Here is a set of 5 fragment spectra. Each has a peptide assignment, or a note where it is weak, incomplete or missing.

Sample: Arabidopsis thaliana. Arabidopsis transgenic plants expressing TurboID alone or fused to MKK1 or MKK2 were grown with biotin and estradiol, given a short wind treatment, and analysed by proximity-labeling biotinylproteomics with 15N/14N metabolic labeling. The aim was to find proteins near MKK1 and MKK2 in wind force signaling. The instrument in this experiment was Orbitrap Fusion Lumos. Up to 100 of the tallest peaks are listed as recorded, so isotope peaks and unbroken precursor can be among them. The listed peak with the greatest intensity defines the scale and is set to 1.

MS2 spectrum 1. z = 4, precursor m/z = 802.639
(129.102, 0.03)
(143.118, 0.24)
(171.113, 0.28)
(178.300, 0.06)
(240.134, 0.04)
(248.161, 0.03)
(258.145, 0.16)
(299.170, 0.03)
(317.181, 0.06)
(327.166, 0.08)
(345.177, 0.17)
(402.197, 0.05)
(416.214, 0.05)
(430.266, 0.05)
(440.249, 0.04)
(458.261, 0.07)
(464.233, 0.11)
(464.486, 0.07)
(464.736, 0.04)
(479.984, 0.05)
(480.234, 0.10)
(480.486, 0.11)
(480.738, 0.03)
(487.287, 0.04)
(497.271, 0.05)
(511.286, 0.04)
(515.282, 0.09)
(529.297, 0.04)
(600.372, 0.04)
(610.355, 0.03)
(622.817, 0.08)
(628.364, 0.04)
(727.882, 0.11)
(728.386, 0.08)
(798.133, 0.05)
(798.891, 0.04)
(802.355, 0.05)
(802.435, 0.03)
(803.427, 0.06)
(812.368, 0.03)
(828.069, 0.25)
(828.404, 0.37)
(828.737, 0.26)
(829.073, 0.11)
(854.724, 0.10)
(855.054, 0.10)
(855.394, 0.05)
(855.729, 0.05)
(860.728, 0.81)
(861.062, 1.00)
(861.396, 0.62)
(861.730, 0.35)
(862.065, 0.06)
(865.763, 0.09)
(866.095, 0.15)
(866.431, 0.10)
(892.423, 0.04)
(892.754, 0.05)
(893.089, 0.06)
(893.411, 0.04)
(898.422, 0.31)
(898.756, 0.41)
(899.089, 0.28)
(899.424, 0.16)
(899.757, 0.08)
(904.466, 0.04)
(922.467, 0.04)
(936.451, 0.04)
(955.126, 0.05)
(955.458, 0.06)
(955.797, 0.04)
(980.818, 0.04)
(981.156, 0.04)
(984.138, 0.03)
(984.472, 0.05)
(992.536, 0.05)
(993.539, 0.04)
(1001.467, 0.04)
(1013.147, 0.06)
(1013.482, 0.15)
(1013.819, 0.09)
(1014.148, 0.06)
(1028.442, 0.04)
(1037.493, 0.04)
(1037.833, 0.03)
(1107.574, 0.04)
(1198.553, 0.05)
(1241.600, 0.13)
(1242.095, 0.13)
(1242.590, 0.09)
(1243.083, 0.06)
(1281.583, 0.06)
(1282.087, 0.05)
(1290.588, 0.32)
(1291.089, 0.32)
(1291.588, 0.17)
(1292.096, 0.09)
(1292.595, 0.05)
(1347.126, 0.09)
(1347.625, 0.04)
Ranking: no peptide assigned

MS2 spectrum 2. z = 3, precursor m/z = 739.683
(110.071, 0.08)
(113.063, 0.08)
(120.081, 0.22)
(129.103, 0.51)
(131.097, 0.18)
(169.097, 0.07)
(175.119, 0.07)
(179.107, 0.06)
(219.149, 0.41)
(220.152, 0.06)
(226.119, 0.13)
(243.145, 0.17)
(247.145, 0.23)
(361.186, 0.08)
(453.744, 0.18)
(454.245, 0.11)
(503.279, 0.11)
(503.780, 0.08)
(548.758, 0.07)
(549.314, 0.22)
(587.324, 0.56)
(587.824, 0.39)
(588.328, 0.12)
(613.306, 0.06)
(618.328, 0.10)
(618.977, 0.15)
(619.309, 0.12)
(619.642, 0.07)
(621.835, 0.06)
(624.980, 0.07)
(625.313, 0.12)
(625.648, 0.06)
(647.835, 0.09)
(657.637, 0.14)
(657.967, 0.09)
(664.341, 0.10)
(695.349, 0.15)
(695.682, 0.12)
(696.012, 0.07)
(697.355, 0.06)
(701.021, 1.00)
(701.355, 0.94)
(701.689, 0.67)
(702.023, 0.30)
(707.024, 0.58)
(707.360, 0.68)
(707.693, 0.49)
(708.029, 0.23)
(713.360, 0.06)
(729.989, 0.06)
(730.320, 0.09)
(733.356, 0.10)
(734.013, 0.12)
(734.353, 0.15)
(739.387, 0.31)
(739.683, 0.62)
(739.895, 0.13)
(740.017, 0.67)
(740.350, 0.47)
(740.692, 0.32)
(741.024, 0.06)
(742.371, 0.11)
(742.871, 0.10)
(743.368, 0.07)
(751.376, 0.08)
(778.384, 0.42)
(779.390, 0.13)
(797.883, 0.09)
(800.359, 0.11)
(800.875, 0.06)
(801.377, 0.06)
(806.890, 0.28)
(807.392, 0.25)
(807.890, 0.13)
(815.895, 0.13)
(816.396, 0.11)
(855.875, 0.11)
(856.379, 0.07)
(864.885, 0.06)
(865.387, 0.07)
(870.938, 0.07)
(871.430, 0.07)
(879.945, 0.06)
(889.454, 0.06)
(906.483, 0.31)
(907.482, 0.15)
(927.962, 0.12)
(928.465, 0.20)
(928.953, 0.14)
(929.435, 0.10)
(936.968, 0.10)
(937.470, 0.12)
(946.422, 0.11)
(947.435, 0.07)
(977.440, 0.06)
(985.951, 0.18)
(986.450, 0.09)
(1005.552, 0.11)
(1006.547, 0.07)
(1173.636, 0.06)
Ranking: {"FVNKEDGSS[Phospho]PAVKNDFINR": "very likely"}
Explained intensity: 58%; Backbone bonds with an ion: 12 of 18; Residues the ladder does not order: F1-V2, G7-S9, P10-A11, F16-N18
Explained peaks: {"175.119": "y1", "549.314": "y4", "664.341": "y5", "778.384": "y6", "906.483": "y7", "453.744": "y7^2+", "1005.552": "y8", "503.279": "y8^2+", "1173.636": "y10", "587.324": "y10^2+", "800.359": "y14^2+", "864.885": "y15^2+", "985.951": "y17^2+", "657.637": "y17^3+", "247.145": "b2", "361.186": "b3", "618.328": "b5", "733.356": "b6", "889.454": "y7-17", "621.835": "y11-98^2+", "751.376": "y14-98^2+", "815.895": "y15-98^2+", "855.875": "y15-18^2+", "879.945": "y16-98^2+", "936.968": "y17-98^2+", "977.440": "y17-17^2+", "946.422": "b9-98", "219.149": "a2", "707.024": "precursor-98^3+", "734.013": "precursor-17^3+", "739.683": "precursor^3+", "169.097": "int PA", "243.145": "int NK", "120.081": "imm F", "220.152": "a2 iso1", "454.245": "y7^2+ iso1", "503.780": "y8^2+ iso1", "587.824": "y10^2+ iso1", "588.328": "y10^2+ iso2", "657.967": "y17^3+ iso1", "707.360": "precursor-98^3+ iso1", "707.693": "precursor-98^3+ iso2", "708.029": "precursor-98^3+ iso3", "734.353": "precursor-17^3+ iso1", "740.017": "precursor^3+ iso1", "740.350": "precursor^3+ iso2", "740.692": "precursor^3+ iso3", "779.390": "y6 iso1", "816.396": "y15-98^2+ iso1", "856.379": "y15-18^2+ iso1", "865.387": "y15^2+ iso1", "907.482": "y7 iso1", "937.470": "y17-98^2+ iso1", "947.435": "b9-98 iso1", "986.450": "y17^2+ iso1", "1006.547": "y8 iso1"}

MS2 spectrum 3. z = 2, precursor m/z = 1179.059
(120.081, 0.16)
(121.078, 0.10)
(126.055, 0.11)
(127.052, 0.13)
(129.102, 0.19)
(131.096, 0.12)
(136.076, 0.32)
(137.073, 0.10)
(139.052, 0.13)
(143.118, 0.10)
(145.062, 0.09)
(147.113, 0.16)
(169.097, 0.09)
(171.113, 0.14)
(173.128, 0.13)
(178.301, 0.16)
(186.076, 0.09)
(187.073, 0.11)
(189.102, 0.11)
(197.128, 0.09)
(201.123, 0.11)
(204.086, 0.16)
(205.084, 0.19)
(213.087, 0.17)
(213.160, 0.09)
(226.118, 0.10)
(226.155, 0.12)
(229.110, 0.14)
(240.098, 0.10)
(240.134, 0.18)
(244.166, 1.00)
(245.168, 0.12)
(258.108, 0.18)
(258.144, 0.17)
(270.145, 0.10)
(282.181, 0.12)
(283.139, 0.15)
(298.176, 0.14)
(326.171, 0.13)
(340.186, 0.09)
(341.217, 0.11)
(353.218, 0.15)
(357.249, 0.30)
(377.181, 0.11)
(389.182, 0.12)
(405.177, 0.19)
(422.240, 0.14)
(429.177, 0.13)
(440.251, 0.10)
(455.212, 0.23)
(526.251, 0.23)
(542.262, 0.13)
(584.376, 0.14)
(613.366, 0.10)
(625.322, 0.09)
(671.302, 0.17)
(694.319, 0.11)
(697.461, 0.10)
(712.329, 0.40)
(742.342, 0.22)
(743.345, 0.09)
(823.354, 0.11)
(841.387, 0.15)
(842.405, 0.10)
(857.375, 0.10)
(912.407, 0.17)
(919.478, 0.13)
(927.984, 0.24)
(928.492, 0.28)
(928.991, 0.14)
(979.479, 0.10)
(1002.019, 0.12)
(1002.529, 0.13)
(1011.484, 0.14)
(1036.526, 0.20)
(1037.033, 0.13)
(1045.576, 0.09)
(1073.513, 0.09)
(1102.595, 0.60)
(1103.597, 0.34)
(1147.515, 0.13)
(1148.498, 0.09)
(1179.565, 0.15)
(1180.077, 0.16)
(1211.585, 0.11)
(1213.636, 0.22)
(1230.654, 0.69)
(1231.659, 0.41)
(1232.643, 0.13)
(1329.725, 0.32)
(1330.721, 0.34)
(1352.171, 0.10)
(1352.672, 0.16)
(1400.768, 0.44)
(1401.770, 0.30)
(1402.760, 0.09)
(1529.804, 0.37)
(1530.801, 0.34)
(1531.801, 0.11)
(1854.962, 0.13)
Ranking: {"TS[Phospho]SFPDIEAVQGC[Carbamidomethyl]STLNLLPK": "toss-up", "TSS[Phospho]FPDIEAVQGC[Carbamidomethyl]STLNLLPK": "long shot", "T[Phospho]SSFPDIEAVQGC[Carbamidomethyl]STLNLLPK": "long shot"}
Explained peaks for the leading candidate: {"147.113": "y1", "244.166": "y2", "357.249": "y3", "584.376": "y5", "697.461": "y6", "1045.576": "y9", "1102.595": "y10", "1230.654": "y11", "1329.725": "y12", "1400.768": "y13", "1529.804": "y14", "1854.962": "y17", "927.984": "y17^2+", "129.102": "y1-18", "226.155": "y2-18", "1213.636": "y11-17", "919.478": "y17-17^2+", "1036.526": "y19-17^2+", "258.108": "b3-98", "405.177": "b4-98", "326.171": "int PDI", "341.217": "int LNL", "455.212": "int PDIE", "526.251": "int PDIEA", "625.322": "int PDIEAV", "120.081": "imm F", "245.168": "y2 iso1", "928.492": "y17^2+ iso1", "928.991": "y17^2+ iso2", "1037.033": "y19-17^2+ iso1", "1103.597": "y10 iso1", "1231.659": "y11 iso1", "1232.643": "y11 iso2", "1330.721": "y12 iso1", "1401.770": "y13 iso1", "1402.760": "y13 iso2", "1530.801": "y14 iso1", "1531.801": "y14 iso2"}

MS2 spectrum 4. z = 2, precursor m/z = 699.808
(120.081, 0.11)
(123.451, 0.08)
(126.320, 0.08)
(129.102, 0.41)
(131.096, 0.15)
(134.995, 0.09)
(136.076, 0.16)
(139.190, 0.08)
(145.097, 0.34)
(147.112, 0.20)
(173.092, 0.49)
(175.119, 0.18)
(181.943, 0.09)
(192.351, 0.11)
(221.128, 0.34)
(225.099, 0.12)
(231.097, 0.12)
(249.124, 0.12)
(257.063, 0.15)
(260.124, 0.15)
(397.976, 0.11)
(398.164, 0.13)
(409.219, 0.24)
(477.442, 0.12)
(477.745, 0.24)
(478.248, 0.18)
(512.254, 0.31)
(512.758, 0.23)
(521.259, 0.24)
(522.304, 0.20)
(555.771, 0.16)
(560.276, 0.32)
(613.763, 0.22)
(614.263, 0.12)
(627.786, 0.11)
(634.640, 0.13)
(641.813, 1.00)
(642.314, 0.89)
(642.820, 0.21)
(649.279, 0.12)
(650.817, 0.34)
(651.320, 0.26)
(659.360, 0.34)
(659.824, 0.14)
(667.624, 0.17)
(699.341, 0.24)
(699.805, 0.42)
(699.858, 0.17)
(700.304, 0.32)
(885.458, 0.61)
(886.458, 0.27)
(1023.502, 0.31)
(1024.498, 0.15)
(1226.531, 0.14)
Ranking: {"TASSS[Phospho]PEHLSFR": "very likely"}
Explained intensity: 43%; Backbone bonds with an ion: 8 of 11; Residues the ladder does not order: S4-S5, P6-E7, S10-F11
Explained peaks: {"175.119": "y1", "409.219": "y3", "522.304": "y4", "659.360": "y5", "885.458": "y7", "1226.531": "y10", "613.763": "y10^2+", "649.279": "y11^2+", "173.092": "b2", "260.124": "b3", "477.745": "y8-98^2+", "521.259": "y9-98^2+", "145.097": "a2", "650.817": "precursor-98^2+", "699.805": "precursor^2+", "120.081": "imm F", "478.248": "y8-98^2+ iso1", "614.263": "y10^2+ iso1", "651.320": "precursor-98^2+ iso1", "700.304": "precursor^2+ iso1", "886.458": "y7 iso1"}

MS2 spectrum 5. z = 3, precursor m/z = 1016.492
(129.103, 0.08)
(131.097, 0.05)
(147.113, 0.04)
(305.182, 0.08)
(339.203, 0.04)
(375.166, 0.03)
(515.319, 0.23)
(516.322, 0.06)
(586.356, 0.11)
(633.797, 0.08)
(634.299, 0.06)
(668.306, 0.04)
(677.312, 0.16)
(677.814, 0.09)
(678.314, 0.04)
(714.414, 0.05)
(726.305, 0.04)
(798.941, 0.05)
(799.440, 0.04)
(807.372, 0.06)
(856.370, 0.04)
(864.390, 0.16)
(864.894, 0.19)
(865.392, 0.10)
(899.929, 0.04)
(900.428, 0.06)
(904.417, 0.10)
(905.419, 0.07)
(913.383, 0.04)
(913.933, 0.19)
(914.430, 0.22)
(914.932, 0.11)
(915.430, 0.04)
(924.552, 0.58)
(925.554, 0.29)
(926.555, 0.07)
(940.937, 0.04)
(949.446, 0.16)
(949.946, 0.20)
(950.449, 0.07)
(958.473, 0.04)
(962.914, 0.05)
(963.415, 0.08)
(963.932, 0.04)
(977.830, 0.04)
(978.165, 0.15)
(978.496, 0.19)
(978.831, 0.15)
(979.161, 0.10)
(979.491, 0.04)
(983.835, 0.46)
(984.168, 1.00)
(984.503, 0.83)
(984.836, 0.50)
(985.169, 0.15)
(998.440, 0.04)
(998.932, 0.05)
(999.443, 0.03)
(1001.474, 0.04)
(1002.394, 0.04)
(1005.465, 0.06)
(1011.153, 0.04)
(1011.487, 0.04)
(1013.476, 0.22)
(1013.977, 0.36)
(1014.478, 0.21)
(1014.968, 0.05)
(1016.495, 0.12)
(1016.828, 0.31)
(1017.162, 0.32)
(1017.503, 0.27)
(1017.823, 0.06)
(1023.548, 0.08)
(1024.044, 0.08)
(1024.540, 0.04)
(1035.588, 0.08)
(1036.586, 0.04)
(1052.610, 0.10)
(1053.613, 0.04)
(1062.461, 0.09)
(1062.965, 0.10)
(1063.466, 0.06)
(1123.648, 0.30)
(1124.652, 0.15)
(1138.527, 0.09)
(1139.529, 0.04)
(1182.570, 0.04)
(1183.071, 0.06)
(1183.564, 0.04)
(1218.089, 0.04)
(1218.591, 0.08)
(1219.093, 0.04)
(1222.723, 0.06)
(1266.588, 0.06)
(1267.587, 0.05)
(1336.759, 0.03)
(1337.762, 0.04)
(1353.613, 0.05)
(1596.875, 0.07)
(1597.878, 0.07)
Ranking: {"VAS[Phospho]DTYREPHQSPYNVAQPLQAPIGTK": "likely", "VASDT[Phospho]YREPHQSPYNVAQPLQAPIGTK": "long shot"}
Explained peaks for the leading candidate: {"147.113": "y1", "305.182": "y3", "515.319": "y5", "586.356": "y6", "714.414": "y7", "924.552": "y9", "1052.610": "y10", "1123.648": "y11", "1222.723": "y12", "1336.759": "y13", "1596.875": "y15", "798.941": "y15^2+", "1023.548": "y19^2+", "1002.394": "b8", "726.305": "b12^2+", "913.383": "b15^2+", "962.914": "b16^2+", "998.440": "b17^2+", "1062.461": "b18^2+", "129.103": "y1-18", "1035.588": "y10-17", "904.417": "b8-98", "1001.474": "b9-98", "1138.527": "b10-98", "1266.588": "b11-98", "633.797": "b11-98^2+", "1353.613": "b12-98", "677.312": "b12-98^2+", "807.372": "b14-98^2+", "864.390": "b15-98^2+", "913.933": "b16-98^2+", "949.446": "b17-98^2+", "1013.476": "b18-98^2+", "1182.570": "b21-98^2+", "1218.089": "b22-98^2+", "983.835": "precursor-98^3+", "1016.495": "precursor^3+", "339.203": "int QPL", "375.166": "int PYN", "516.322": "y5 iso1", "634.299": "b11-98^2+ iso1", "677.814": "b12-98^2+ iso1", "678.314": "b12-98^2+ iso2", "799.440": "y15^2+ iso1", "864.894": "b15-98^2+ iso1", "865.392": "b15-98^2+ iso2", "905.419": "b8-98 iso1", "914.430": "b16-98^2+ iso1", "914.932": "b16-98^2+ iso2", "915.430": "b16-98^2+ iso3", "925.554": "y9 iso1", "926.555": "y9 iso2", "949.946": "b17-98^2+ iso1", "950.449": "b17-98^2+ iso2", "963.415": "b16^2+ iso1", "963.932": "b16^2+ iso2", "984.168": "precursor-98^3+ iso1", "984.503": "precursor-98^3+ iso2", "984.836": "precursor-98^3+ iso3", "998.932": "b17^2+ iso1", "999.443": "b17^2+ iso2", "1013.977": "b18-98^2+ iso1", "1014.478": "b18-98^2+ iso2", "1014.968": "b18-98^2+ iso3", "1016.828": "precursor^3+ iso1", "1017.162": "precursor^3+ iso2", "1017.503": "precursor^3+ iso3", "1024.044": "y19^2+ iso1", "1024.540": "y19^2+ iso2", "1036.586": "y10-17 iso1", "1053.613": "y10 iso1", "1062.965": "b18^2+ iso1", "1063.466": "b18^2+ iso2", "1124.652": "y11 iso1", "1139.529": "b10-98 iso1", "1183.071": "b21-98^2+ iso1", "1183.564": "b21-98^2+ iso2", "1218.591": "b22-98^2+ iso1", "1219.093": "b22-98^2+ iso2", "1267.587": "b11-98 iso1", "1337.762": "y13 iso1", "1597.878": "y15 iso1"}